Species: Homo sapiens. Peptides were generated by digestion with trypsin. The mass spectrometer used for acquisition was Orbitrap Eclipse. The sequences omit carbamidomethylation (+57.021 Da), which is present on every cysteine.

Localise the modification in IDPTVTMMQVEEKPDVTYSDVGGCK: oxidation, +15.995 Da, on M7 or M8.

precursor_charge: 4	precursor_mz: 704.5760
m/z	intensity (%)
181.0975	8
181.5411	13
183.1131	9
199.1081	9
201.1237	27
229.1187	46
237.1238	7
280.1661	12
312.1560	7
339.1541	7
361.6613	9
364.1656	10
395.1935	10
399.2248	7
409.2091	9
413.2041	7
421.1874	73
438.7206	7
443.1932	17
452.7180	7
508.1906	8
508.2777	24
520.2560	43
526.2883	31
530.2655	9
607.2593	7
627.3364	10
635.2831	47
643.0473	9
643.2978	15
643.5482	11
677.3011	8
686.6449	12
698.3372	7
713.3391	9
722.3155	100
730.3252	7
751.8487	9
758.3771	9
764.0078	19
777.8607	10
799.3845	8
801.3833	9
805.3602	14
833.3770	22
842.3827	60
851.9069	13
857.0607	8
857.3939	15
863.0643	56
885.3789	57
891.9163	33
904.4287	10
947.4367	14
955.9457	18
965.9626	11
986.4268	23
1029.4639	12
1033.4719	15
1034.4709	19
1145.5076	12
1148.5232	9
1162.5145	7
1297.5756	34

The answer is M8, corresponding to IDPTVTMM(ox)QVEEKPDVTYSDVGGCK. The ions y18+++ at 686.6449, b7 at 758.3771 and y18++ at 1029.4639 fit M8 and not M7.

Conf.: highly likely
Identified fragments: 181.0975 int PT-H2O | 199.1081 int PT | 201.1237 a2 | 229.1187 b2 | 312.1560 int PDV | 361.6613 y7++ | 364.1656 y3 | 399.2248 int PTVT | 409.2091 b4-H2O | 413.2041 int DPTV | 421.1874 y4 | 443.1932 y8++ | 508.1906 int TMM(ox)Q | 508.2777 b5-H2O | 520.2560 y5 | 526.2883 b5 | 530.2655 int PTVTM | 627.3364 b6 | 635.2831 y6 | 677.3011 int PTVTMM(ox) | 686.6449 y18+++ | 713.3391 y13++ | 722.3155 y7 | 730.3252 y19+++ | 758.3771 b7 | 764.0078 y20+++ | 777.8607 y14++ | 799.3845 b14-H2O++ | 833.3770 y15-H2O++ | 842.3827 y15++ | 857.3939 b15-NH3++ | 863.0643 y23+++ | 885.3789 y8 | 891.9163 y16++ | 947.4367 y17-NH3++ | 955.9457 y17++ | 965.9626 b17++ | 986.4268 y9 | 1029.4639 y18++ | 1033.4719 b9 | 1034.4709 b9 M+1 | 1145.5076 y20++ | 1148.5232 b20++ | 1297.5756 y12